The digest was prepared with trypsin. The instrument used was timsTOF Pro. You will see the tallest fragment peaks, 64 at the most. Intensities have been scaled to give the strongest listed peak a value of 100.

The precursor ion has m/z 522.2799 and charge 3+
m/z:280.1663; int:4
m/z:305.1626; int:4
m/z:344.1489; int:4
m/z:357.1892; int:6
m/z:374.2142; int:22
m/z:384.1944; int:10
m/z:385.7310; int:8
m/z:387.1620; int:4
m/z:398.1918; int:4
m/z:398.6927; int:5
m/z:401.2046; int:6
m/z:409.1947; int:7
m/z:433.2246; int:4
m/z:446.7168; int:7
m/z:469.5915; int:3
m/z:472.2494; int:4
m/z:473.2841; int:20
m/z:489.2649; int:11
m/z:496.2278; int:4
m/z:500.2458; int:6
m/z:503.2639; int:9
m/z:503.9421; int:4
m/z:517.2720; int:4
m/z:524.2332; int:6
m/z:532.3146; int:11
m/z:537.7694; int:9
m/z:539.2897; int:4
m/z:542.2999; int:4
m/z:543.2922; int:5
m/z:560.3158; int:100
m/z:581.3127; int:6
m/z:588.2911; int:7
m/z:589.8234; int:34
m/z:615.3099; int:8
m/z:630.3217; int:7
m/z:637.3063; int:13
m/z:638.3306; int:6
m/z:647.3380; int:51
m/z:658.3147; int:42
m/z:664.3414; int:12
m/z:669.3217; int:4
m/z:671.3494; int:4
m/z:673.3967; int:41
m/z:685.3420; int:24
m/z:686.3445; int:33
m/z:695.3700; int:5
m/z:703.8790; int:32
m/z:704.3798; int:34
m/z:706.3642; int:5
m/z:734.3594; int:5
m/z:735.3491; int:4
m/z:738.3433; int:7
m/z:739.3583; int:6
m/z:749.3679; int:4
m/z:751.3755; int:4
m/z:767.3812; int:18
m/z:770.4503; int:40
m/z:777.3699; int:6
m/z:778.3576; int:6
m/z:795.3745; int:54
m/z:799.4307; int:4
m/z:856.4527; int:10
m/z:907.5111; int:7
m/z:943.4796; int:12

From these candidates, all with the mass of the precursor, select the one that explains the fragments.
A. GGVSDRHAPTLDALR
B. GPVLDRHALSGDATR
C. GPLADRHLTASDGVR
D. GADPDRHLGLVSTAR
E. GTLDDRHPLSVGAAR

E, sequence GTLDDRHPLSVGAAR. The number of matched b and y ions is 0 for A, 0 for B, 0 for C, 0 for D and 16 for E.

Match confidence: very strong, 99%
Explained peaks: [(357.1892, "y4-NH3"), (374.2142, "y4"), (385.7310, "y8++"), (387.1620, "int(DDR)"), (398.1918, "b7++"), (409.1947, "int(DRH)"), (446.7168, "b8++"), (469.5915, "y13+++"), (473.2841, "y5"), (500.2458, "int(LDDR)"), (503.2639, "b9++"), (532.3146, "y10++"), (537.7694, "b10-H2O++"), (542.2999, "y6-H2O"), (543.2922, "y6-NH3"), (560.3158, "y6"), (581.3127, "y11-NH3++"), (589.8234, "y11++"), (630.3217, "a6"), (638.3306, "y12-H2O++"), (647.3380, "y12++"), (658.3147, "b6"), (673.3967, "y7"), (695.3700, "y13-NH3++"), (703.8790, "y13++"), (704.3798, "y13++ iso1"), (767.3812, "a7"), (770.4503, "y8"), (777.3699, "b7-H2O"), (795.3745, "b7"), (907.5111, "y9")]